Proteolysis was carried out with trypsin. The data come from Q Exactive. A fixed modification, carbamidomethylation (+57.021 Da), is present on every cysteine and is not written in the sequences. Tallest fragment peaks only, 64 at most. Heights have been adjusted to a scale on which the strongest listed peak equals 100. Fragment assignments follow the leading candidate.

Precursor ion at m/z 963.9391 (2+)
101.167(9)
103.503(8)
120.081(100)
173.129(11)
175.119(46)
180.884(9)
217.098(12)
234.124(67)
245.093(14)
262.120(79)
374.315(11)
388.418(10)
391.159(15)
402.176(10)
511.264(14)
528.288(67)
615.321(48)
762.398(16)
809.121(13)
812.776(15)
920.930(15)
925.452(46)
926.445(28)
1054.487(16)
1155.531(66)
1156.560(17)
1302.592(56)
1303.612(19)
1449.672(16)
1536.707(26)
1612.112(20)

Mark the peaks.
120.081 is immonium F | 175.119 is y1 | 234.124 is a2 | 245.093 is b2-NH3 | 262.120 is b2 | 391.159 is b3 | 511.264 is y4-NH3 | 528.288 is y4 | 615.321 is y5 | 762.398 is y6 | 925.452 is y7 | 1054.487 is y8 | 1155.531 is y9 | 1302.592 is y10 | 1449.672 is y11 | 1536.707 is y12

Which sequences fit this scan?
NFESFFTEYFSPQQR [99%]

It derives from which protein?
Uncharacterized protein (TPE_1948, S5ZP78, Treponema pedis), residues 218 to 232.